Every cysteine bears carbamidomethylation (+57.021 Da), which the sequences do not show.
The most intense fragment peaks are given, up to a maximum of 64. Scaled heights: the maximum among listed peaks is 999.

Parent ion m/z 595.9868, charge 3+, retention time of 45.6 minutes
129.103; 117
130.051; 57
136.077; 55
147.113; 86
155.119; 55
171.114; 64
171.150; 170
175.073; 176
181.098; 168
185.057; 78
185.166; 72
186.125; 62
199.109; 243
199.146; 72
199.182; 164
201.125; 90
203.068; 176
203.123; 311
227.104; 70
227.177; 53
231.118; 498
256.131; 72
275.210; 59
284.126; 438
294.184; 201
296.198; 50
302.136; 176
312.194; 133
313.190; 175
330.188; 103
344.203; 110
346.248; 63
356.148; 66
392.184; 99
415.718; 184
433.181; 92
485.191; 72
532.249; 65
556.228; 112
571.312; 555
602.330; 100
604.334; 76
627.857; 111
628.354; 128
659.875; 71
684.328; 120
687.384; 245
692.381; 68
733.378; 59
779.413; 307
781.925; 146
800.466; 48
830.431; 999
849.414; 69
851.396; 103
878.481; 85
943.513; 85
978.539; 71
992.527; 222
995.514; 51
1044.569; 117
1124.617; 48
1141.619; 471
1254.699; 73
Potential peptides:
1) DSVMVLPTIPEEEAKK	high
PTMs: none
Formula: C78H132N18O27S
Mass error: +8.7 ppm
From protein: Peroxiredoxin-6 (PRDX6, P30041)
Position in protein: 185-200
Protein's organism: Homo sapiens
Fragment matches: 129.103 = y1-H2O, 147.113 = y1, 171.114 = PT-CO internal, 175.073 = a2, 181.098 = PT-H2O internal, 185.057 = b2-H2O, 199.109 = PT internal, 203.068 = b2, 203.123 = VM-CO internal, 227.104 = PE internal, 231.118 = VM internal, 275.210 = y2, 284.126 = b3-H2O, 294.184 = LPT-H2O internal, 302.136 = b3, 312.194 = LPT internal, 330.188 = VMV internal, 344.203 = MVL internal, 346.248 = y3, 356.148 = PEE internal, 415.718 = y7^2, 433.181 = b4, 485.191 = PEEE internal, 532.249 = b5, 556.228 = PEEEA internal, 571.312 = y10^2, 604.334 = y5, 627.857 = y11^2, 628.354 = y11^2 M+1, 684.328 = PEEEAK internal, 733.378 = y6, 830.431 = y7, 943.513 = y8, 1044.569 = y9, 1141.619 = y10, 1254.699 = y11

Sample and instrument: The sample material stems from Homo sapiens. Ions fragmented via HCD.